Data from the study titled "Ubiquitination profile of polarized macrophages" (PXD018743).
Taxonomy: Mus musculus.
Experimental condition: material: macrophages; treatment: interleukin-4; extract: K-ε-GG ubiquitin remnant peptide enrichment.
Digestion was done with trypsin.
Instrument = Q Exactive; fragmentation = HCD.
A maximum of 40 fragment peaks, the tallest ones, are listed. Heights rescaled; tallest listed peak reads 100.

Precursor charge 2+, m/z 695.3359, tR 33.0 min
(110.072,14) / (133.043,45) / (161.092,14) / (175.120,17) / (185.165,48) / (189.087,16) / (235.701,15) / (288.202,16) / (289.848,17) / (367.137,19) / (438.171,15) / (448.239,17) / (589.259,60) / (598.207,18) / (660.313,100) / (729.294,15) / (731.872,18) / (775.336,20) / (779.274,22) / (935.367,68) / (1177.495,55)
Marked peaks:
- y5, 660.313
- y7, 935.367
- y8^2, 589.259
- y8, 1177.495
- a2, 185.165
- Imm-C(cam), 133.043
- y6, 775.336
- y3, 448.239
- y1, 175.120
- y2, 288.202
Interpretation: VIK(+114.04)C(+57.02)DPDC(+57.02)LR
Estimated confidence: 99%
Modified residues: a diglycine remnant of ubiquitin on K3, carbamidomethylation on C4 and carbamidomethylation on C8
Calculated monoisotopic mass: 1388.6541 Da
Mass error: +2.3 ppm
Explained intensity: 71%
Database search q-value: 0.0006
Residues the ladder does not order: V1-I2, P6-D7